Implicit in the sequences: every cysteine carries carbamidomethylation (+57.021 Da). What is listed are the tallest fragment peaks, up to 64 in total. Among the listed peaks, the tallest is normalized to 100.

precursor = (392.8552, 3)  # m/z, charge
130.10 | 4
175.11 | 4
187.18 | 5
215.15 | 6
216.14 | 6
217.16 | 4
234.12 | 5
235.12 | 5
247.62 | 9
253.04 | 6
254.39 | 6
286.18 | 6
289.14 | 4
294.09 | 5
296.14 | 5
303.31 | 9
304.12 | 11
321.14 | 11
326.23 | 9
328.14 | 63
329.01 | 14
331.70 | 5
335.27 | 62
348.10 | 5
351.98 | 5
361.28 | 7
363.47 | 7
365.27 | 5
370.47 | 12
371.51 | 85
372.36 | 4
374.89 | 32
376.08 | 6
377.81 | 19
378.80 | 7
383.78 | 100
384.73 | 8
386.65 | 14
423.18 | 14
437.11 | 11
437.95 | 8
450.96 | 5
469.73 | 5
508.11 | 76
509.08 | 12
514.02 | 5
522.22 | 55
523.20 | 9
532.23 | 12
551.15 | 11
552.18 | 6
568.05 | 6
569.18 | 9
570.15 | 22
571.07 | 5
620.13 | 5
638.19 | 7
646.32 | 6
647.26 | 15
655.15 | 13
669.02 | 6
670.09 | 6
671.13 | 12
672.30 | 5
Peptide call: THIAVM[Oxidation]GM[Oxidation]ER
Chance of being right: 99%
Mods: oxidation on M6 and oxidation on M8
Calculated monoisotopic mass: 1175.5427 Da
Mass error: +0.9 ppm
Intensity explained: 39%
Bond coverage: 6 of 9
Organism: Escherichia coli
Neutral mass: 1175.544 Da
Matched peaks:
m/z 175.11: y1
m/z 304.12: y2
m/z 508.11: y4
m/z 655.15: y5
m/z 328.14: y5^2
m/z 377.81: y6^2
m/z 469.73: y8^2
m/z 423.18: b4
m/z 522.22: b5
m/z 335.27: b6^2
m/z 437.11: b8^2
m/z 326.23: b6-H2O^2
m/z 509.08: y4+i
m/z 523.20: b5+i

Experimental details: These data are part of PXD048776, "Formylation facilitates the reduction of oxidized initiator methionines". organism=Escherichia coli. Recorded for this sample: method: C18 nanoLC, Orbitrap Fusion Lumos, positive mode, DDA CID. The proteins were cleaved with trypsin. Peptide fragmentation: CID. The fragment scans are low resolution (about ±0.5 m/z).